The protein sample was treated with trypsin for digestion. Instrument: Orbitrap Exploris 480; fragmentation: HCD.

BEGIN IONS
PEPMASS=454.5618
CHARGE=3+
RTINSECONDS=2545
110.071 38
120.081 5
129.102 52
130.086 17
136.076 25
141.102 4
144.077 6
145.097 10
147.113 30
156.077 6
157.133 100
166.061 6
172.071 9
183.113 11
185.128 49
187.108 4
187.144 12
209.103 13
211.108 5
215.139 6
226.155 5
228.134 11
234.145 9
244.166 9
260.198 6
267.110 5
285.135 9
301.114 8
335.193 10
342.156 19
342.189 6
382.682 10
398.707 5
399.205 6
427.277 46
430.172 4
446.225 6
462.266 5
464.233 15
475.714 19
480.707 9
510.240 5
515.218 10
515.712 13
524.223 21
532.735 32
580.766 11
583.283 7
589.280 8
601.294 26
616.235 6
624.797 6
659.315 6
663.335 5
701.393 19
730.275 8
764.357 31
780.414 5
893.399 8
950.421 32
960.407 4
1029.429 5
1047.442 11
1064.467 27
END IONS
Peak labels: imm. H (110.071) | y1-H2O (129.102) | y1-NH3 (130.086) | imm. Y (136.076) | internal NG-CO (144.077) | y1 (147.113) | a2 (157.133) | internal NG (172.071) | b2 (185.128) | internal LN (228.134) | y2 (234.145) | internal HE (267.110) | internal NGE (301.114) | y3 (335.193) | y6++ (382.682) | internal EYH (430.172) | y4-H2O (446.225) | y4 (464.233) | y8++ (475.714) | y9-NH3++ (524.223) | y9++ (532.735) | y10-NH3++ (580.766) | y5-H2O (583.283) | y10++ (589.280) | y5 (601.294) | y11++ (624.797) | y6 (764.357) | y7 (893.399) | y8 (950.421) | y9-NH3 (1047.442) | y9 (1064.467)
Leading candidate: LALNGEYHETSK
Probability correct: 99%
Mods: none
Formula: C59H92N16O21
Monoisotopic mass: 1360.6623 Da
Explained intensity: 69%
Bond coverage: 11 of 11
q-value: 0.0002
Order taken from the database: none